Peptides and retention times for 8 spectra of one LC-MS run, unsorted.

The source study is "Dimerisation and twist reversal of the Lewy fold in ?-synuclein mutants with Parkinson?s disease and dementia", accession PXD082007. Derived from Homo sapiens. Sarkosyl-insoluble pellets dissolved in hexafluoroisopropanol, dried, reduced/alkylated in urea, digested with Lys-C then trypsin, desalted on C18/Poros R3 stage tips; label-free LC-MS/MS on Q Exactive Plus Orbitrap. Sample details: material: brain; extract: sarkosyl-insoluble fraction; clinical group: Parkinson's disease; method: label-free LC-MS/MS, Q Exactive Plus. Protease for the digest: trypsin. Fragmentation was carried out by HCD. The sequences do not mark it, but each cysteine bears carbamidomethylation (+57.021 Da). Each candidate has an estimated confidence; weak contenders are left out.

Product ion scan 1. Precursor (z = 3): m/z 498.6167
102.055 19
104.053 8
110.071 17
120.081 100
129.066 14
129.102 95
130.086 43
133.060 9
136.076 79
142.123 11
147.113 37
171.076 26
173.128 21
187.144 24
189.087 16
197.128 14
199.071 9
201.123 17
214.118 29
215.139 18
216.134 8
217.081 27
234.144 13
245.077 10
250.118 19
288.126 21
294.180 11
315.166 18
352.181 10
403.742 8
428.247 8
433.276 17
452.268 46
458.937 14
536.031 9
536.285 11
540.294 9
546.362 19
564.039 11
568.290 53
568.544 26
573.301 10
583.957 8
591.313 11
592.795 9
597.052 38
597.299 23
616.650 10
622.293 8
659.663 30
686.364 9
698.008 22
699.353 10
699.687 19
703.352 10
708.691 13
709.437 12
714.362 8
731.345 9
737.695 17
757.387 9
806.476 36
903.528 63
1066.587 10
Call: ITVNYPPYISKAK
Assignment confidence: very high, 99%
Alternatives: nothing close
Peak identities:
102.055 19 ?
104.053 8 ?
110.071 17 ?
120.081 100 ?
129.066 14 ?
129.102 95 y1-H2O
130.086 43 y1-NH3
133.060 9 ?
136.076 79 immonium Y
142.123 11 ?
147.113 37 y1
171.076 26 ?
173.128 21 ?
187.144 24 a2
189.087 16 ?
197.128 14 b2-H2O
199.071 9 ?
201.123 17 y2-NH3
214.118 29 ?
215.139 18 b2
216.134 8 ?
217.081 27 ?
234.144 13 ?
245.077 10 ?
250.118 19 ?
288.126 21 ?
294.180 11 ?
315.166 18 internal TVN
352.181 10 ?
403.742 8 y7(2+)
428.247 8 b4
433.276 17 y4
452.268 46 y8(2+)
458.937 14 ?
536.031 9 ?
536.285 11 ?
540.294 9 ?
546.362 19 y5
564.039 11 ?
568.290 53 ?
568.544 26 ?
573.301 10 b5-H2O
583.957 8 ?
591.313 11 b5
592.795 9 ?
597.052 38 ?
597.299 23 ?
616.650 10 ?
622.293 8 ?
659.663 30 ?
686.364 9 ?
698.008 22 ?
699.353 10 ?
699.687 19 ?
703.352 10 ?
708.691 13 ?
709.437 12 ?
714.362 8 ?
731.345 9 ?
737.695 17 ?
757.387 9 ?
806.476 36 y7
903.528 63 y8
1066.587 10 y9
Eluted at 96.7 min

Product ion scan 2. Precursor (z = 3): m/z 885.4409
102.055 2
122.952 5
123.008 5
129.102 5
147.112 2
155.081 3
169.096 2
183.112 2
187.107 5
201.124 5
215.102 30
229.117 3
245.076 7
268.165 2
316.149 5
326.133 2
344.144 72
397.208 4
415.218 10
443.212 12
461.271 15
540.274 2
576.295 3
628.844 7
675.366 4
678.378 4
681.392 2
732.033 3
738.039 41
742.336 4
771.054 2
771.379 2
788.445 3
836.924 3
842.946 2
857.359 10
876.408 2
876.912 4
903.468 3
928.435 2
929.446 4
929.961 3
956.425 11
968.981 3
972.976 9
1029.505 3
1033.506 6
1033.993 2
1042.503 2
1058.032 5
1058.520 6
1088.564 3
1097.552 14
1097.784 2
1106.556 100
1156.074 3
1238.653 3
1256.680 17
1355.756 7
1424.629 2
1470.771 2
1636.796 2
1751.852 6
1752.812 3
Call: VDEVPGLSGQSDDVPAGKDIVDGKEK
Assignment confidence: very high, 99%
Alternatives: nothing close
Peak identities:
102.055 2 immonium E
122.952 5 ?
123.008 5 ?
129.102 5 y1-H2O
147.112 2 y1
155.081 3 internal PG
169.096 2 internal PA
183.112 2 internal LS-H2O
187.107 5 a2
201.124 5 internal LS
215.102 30 b2
229.117 3 internal EV
245.076 7 internal DE
268.165 2 internal PGL
316.149 5 a3
326.133 2 b3-H2O
344.144 72 b3
397.208 4 ?
415.218 10 a4
443.212 12 b4
461.271 15 y4
540.274 2 b5
576.295 3 y5
628.844 7 y12(2+)
675.366 4 y6
678.378 4 y13(2+)
681.392 2 ?
732.033 3 ?
738.039 41 ?
742.336 4 ?
771.054 2 ?
771.379 2 ?
788.445 3 y7
836.924 3 y16(2+)
842.946 2 ?
857.359 10 ?
876.408 2 ?
876.912 4 ?
903.468 3 y8
928.435 2 ?
929.446 4 y18(2+)
929.961 3 ?
956.425 11 ?
968.981 3 ?
972.976 9 y19(2+)
1029.505 3 y20(2+)
1033.506 6 ?
1033.993 2 ?
1042.503 2 ?
1058.032 5 y21(2+)
1058.520 6 ?
1088.564 3 ?
1097.552 14 y22-H2O(2+)
1097.784 2 ?
1106.556 100 y22(2+)
1156.074 3 y23(2+)
1238.653 3 y12-H2O
1256.680 17 y12
1355.756 7 y13
1424.629 2 ?
1470.771 2 y14
1636.796 2 ?
1751.852 6 b18
1752.812 3 ?
Eluted at 102.4 min

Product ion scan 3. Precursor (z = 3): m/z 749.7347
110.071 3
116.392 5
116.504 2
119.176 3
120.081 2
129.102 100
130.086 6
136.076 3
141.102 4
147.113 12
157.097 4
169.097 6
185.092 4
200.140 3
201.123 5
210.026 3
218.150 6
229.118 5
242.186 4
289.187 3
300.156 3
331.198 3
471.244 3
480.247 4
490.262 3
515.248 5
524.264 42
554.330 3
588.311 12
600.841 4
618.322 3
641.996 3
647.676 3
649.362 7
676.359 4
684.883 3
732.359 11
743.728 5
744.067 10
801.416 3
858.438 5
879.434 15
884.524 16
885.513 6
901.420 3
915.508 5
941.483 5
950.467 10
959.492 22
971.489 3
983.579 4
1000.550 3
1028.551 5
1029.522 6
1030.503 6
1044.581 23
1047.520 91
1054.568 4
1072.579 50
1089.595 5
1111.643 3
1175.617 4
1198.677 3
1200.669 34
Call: SPTPRVYGTIKPAFNQNSAAK
Assignment confidence: very high, 99%
Alternatives: nothing close
Peak identities:
110.071 3 ?
116.392 5 ?
116.504 2 ?
119.176 3 ?
120.081 2 immonium F
129.102 100 y1-H2O
130.086 6 y1-NH3
136.076 3 immonium Y
141.102 4 internal PA-CO
147.113 12 y1
157.097 4 a2
169.097 6 internal PA
185.092 4 b2
200.140 3 y2-H2O
201.123 5 y2-NH3
210.026 3 ?
218.150 6 y2
229.118 5 ?
242.186 4 internal IK
289.187 3 y3
300.156 3 ?
331.198 3 ?
471.244 3 b9-H2O(2+)
480.247 4 b9(2+)
490.262 3 y5
515.248 5 ?
524.264 42 y10(2+)
554.330 3 ?
588.311 12 y11(2+)
600.841 4 b11(2+)
618.322 3 y6
641.996 3 ?
647.676 3 ?
649.362 7 b12(2+)
676.359 4 ?
684.883 3 b13(2+)
732.359 11 y7
743.728 5 precursor-H2O(3+)
744.067 10 precursor-H2O(3+) M+1
801.416 3 b7
858.438 5 b8
879.434 15 y8
884.524 16 ?
885.513 6 ?
901.420 3 ?
915.508 5 ?
941.483 5 b9-H2O
950.467 10 y9
959.492 22 b9
971.489 3 b18-NH3(2+)
983.579 4 ?
1000.550 3 ?
1028.551 5 ?
1029.522 6 ?
1030.503 6 y10-NH3
1044.581 23 a10
1047.520 91 y10
1054.568 4 b10-H2O
1072.579 50 b10
1089.595 5 ?
1111.643 3 ?
1175.617 4 y11
1198.677 3 ?
1200.669 34 b11
Eluted at 77.5 min

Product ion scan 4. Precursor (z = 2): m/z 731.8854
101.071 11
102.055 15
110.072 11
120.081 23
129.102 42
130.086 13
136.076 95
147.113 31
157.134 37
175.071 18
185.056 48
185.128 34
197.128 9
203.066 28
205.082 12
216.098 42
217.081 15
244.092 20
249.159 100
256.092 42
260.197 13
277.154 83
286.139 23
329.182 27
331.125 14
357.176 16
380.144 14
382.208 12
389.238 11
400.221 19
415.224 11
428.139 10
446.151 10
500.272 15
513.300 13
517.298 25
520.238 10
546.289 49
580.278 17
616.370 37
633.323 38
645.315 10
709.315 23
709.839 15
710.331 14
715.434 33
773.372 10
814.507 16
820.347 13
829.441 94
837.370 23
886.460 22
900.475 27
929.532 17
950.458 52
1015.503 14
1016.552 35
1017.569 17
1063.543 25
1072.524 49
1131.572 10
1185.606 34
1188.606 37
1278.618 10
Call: AISQILQESAM[+15.9949]QK
Assignment confidence: high, 95%
Alternatives: nothing close
Peak identities:
101.071 11 immonium Q
102.055 15 immonium E
110.072 11 ?
120.081 23 ?
129.102 42 y1-H2O
130.086 13 y1-NH3
136.076 95 ?
147.113 31 y1
157.134 37 a2
175.071 18 ?
185.056 48 ?
185.128 34 b2
197.128 9 ?
203.066 28 ?
205.082 12 ?
216.098 42 ?
217.081 15 ?
244.092 20 ?
249.159 100 ?
256.092 42 ?
260.197 13 ?
277.154 83 ?
286.139 23 ?
329.182 27 internal ISQ
331.125 14 ?
357.176 16 ?
380.144 14 ?
382.208 12 b4-H2O
389.238 11 ?
400.221 19 b4
415.224 11 ?
428.139 10 ?
446.151 10 ?
500.272 15 ?
513.300 13 b5
517.298 25 ?
520.238 10 ?
546.289 49 ?
580.278 17 y5
616.370 37 ?
633.323 38 ?
645.315 10 y6-CH4SO
709.315 23 y6
709.839 15 ?
710.331 14 ?
715.434 33 ?
773.372 10 ?
814.507 16 ?
820.347 13 y7-NH3
829.441 94 ?
837.370 23 y7
886.460 22 y8-CH4SO
900.475 27 ?
929.532 17 ?
950.458 52 y8
1015.503 14 ?
1016.552 35 ?
1017.569 17 ?
1063.543 25 y9
1072.524 49 ?
1131.572 10 ?
1185.606 34 ?
1188.606 37 b11
1278.618 10 y11
Probable co-eluting peptide: DSAGDSDVVVQELK (2+), giving b2 = 203.066; y2 = 260.197; b4 = 331.125; y3 = 389.238; b5 = 446.151; y4 = 517.298; y5 = 616.370; y6 = 715.434; y7 = 814.507; y8 = 929.532
Eluted at 92.9 min

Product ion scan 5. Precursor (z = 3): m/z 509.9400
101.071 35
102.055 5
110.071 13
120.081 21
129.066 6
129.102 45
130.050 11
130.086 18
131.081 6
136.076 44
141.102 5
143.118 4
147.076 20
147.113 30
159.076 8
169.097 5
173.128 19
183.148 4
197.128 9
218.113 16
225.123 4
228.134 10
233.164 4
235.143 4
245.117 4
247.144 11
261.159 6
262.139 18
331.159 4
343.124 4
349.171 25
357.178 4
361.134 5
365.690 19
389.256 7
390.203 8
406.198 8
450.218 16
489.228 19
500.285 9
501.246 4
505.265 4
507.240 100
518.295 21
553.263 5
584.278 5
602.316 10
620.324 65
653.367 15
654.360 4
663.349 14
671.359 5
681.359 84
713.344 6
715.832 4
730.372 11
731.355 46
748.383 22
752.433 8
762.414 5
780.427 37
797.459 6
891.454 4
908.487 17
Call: KFLEYVQLGTSDK
Assignment confidence: very high, 99%
Alternatives: nothing close
Peak identities:
101.071 35 immonium Q
102.055 5 immonium E
110.071 13 ?
120.081 21 immonium F
129.066 6 ?
129.102 45 y1-H2O
130.050 11 ?
130.086 18 y1-NH3
131.081 6 internal GT-CO
136.076 44 immonium Y
141.102 5 ?
143.118 4 ?
147.076 20 ?
147.113 30 y1
159.076 8 internal GT
169.097 5 ?
173.128 19 ?
183.148 4 ?
197.128 9 ?
218.113 16 ?
225.123 4 ?
228.134 10 internal VQ
233.164 4 internal FL-CO
235.143 4 ?
245.117 4 ?
247.144 11 ?
261.159 6 internal FL
262.139 18 y2
331.159 4 y3-H2O
343.124 4 ?
349.171 25 y3
357.178 4 ?
361.134 5 internal GTSD
365.690 19 y7-H2O(2+)
389.256 7 b3
390.203 8 internal FLE
406.198 8 internal LEY
450.218 16 y4
489.228 19 y5-H2O
500.285 9 b4-H2O
501.246 4 ?
505.265 4 internal LEYV
507.240 100 y5
518.295 21 b4
553.263 5 internal FLEY
584.278 5 ?
602.316 10 y6-H2O
620.324 65 y6
653.367 15 a5
654.360 4 ?
663.349 14 b5-H2O
671.359 5 ?
681.359 84 b5
713.344 6 ?
715.832 4 ?
730.372 11 y7-H2O
731.355 46 y7-NH3
748.383 22 y7
752.433 8 a6
762.414 5 b6-H2O
780.427 37 b6
797.459 6 ?
891.454 4 b7-NH3
908.487 17 b7
Eluted at 113.4 min

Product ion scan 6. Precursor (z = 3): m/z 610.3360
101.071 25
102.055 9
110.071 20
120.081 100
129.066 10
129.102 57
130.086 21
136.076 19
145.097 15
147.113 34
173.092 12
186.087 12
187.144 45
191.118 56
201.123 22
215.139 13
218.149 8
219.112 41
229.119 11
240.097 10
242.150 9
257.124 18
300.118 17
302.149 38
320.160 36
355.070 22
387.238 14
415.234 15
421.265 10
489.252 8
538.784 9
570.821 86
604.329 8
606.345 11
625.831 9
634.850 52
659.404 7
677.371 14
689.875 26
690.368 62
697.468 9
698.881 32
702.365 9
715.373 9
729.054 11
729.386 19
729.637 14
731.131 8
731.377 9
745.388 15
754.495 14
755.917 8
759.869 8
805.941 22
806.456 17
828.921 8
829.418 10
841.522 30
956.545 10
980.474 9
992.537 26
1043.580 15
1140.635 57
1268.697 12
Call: AFTIQGAPSDSGPLRIAK
Assignment confidence: very high, 99%
Alternatives: nothing close
Peak identities:
101.071 25 immonium Q
102.055 9 ?
110.071 20 ?
120.081 100 immonium F
129.066 10 internal GA
129.102 57 y1-H2O
130.086 21 y1-NH3
136.076 19 ?
145.097 15 ?
147.113 34 y1
173.092 12 ?
186.087 12 internal QG
187.144 45 internal TI-CO
191.118 56 a2
201.123 22 y2-NH3
215.139 13 internal TI
218.149 8 y2
219.112 41 b2
229.119 11 ?
240.097 10 ?
242.150 9 internal IQ
257.124 18 internal QGA
300.118 17 internal PSD
302.149 38 b3-H2O
320.160 36 b3
355.070 22 ?
387.238 14 ?
415.234 15 b4-H2O
421.265 10 y8(2+)
489.252 8 ?
538.784 9 ?
570.821 86 y11(2+)
604.329 8 precursor-H2O(3+)
606.345 11 y12(2+)
625.831 9 ?
634.850 52 y13(2+)
659.404 7 ?
677.371 14 ?
689.875 26 y14-H2O(2+)
690.368 62 y14-NH3(2+)
697.468 9 y6
698.881 32 y14(2+)
702.365 9 ?
715.373 9 ?
729.054 11 ?
729.386 19 ?
729.637 14 ?
731.131 8 ?
731.377 9 ?
745.388 15 ?
754.495 14 y7
755.917 8 ?
759.869 8 ?
805.941 22 y16(2+)
806.456 17 ?
828.921 8 ?
829.418 10 ?
841.522 30 y8
956.545 10 y9
980.474 9 ?
992.537 26 ?
1043.580 15 y10
1140.635 57 y11
1268.697 12 y13
Eluted at 121.6 min

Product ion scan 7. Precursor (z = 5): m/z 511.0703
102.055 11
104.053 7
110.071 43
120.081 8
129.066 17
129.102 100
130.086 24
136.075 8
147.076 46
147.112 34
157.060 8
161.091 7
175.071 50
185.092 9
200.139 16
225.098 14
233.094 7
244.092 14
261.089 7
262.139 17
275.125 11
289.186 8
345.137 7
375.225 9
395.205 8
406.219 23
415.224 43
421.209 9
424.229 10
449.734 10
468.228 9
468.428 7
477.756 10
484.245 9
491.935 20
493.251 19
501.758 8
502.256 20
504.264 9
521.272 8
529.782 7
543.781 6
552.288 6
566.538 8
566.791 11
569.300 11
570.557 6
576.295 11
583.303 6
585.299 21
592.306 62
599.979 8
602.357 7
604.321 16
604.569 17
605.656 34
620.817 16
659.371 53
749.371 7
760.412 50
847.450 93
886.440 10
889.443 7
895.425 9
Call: HHGRQAPGLSQAKPSLPDRNDAAK
Assignment confidence: very high, 99%
Alternatives: nothing close
Peak identities:
102.055 11 ?
104.053 7 ?
110.071 43 immonium H
120.081 8 ?
129.066 17 ?
129.102 100 y1-H2O
130.086 24 y1-NH3
136.075 8 ?
147.076 46 ?
147.112 34 y1
157.060 8 ?
161.091 7 ?
175.071 50 ?
185.092 9 ?
200.139 16 y2-H2O
225.098 14 ?
233.094 7 ?
244.092 14 ?
261.089 7 ?
262.139 17 b7(3+)
275.125 11 b2
289.186 8 y3
345.137 7 ?
375.225 9 ?
395.205 8 y11(3+)
406.219 23 ?
415.224 43 ?
421.209 9 b8(2+)
424.229 10 ?
449.734 10 ?
468.228 9 ?
468.428 7 ?
477.756 10 b9(2+)
484.245 9 ?
491.935 20 ?
493.251 19 ?
501.758 8 ?
502.256 20 ?
504.264 9 y14(3+)
521.272 8 b10(2+)
529.782 7 ?
543.781 6 y10(2+)
552.288 6 ?
566.538 8 ?
566.791 11 ?
569.300 11 ?
570.557 6 ?
576.295 11 b11-H2O(2+)
583.303 6 y11-H2O(2+)
585.299 21 b11(2+)
592.306 62 y11(2+)
599.979 8 ?
602.357 7 ?
604.321 16 ?
604.569 17 ?
605.656 34 ?
620.817 16 b12(2+)
659.371 53 ?
749.371 7 ?
760.412 50 ?
847.450 93 y16-NH3(2+)
886.440 10 y8
889.443 7 ?
895.425 9 ?
Eluted at 33.1 min

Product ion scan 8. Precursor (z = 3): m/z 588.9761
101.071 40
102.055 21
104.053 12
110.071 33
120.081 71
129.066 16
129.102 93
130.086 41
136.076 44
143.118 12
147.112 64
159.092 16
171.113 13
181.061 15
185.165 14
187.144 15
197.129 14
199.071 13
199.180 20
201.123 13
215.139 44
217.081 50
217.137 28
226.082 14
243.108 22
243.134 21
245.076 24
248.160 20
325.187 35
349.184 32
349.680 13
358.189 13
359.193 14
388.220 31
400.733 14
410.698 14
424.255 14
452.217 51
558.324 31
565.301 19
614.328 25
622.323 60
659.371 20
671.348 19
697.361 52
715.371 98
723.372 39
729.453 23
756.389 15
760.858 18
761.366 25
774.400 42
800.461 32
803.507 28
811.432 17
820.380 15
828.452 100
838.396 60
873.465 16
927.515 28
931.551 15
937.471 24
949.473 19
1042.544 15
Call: QDRTLTIVDTGIGM[+15.9949]TK
Assignment confidence: very high, 99%
Alternatives: nothing close
Peak identities:
101.071 40 a1
102.055 21 ?
104.053 12 immonium M
110.071 33 ?
120.081 71 ?
129.066 16 ?
129.102 93 y1-H2O
130.086 41 y1-NH3
136.076 44 ?
143.118 12 internal GI-CO
147.112 64 y1
159.092 16 ?
171.113 13 internal GI
181.061 15 ?
185.165 14 ?
187.144 15 internal TL-CO
197.129 14 internal TL-H2O
199.071 13 internal DT-H2O
199.180 20 ?
201.123 13 ?
215.139 44 internal TL
217.081 50 internal DT
217.137 28 ?
226.082 14 b2-H2O
243.108 22 ?
243.134 21 ?
245.076 24 ?
248.160 20 y2
325.187 35 ?
349.184 32 b6-H2O(2+)
349.680 13 b6-NH3(2+)
358.189 13 b6(2+)
359.193 14 ?
388.220 31 y4-CH4SO
400.733 14 ?
410.698 14 y8-H2O(2+)
424.255 14 ?
452.217 51 y4
558.324 31 y6-CH4SO
565.301 19 y5
614.328 25 b5
622.323 60 y6
659.371 20 y7-CH4SO
671.348 19 ?
697.361 52 b6-H2O
715.371 98 b6
723.372 39 y7
729.453 23 ?
756.389 15 ?
760.858 18 ?
761.366 25 ?
774.400 42 y8-CH4SO
800.461 32 a7
803.507 28 ?
811.432 17 b7-NH3
820.380 15 y8-H2O
828.452 100 b7
838.396 60 y8
873.465 16 y9-CH4SO
927.515 28 b8
931.551 15 ?
937.471 24 y9
949.473 19 ?
1042.544 15 b9
Eluted at 105.4 min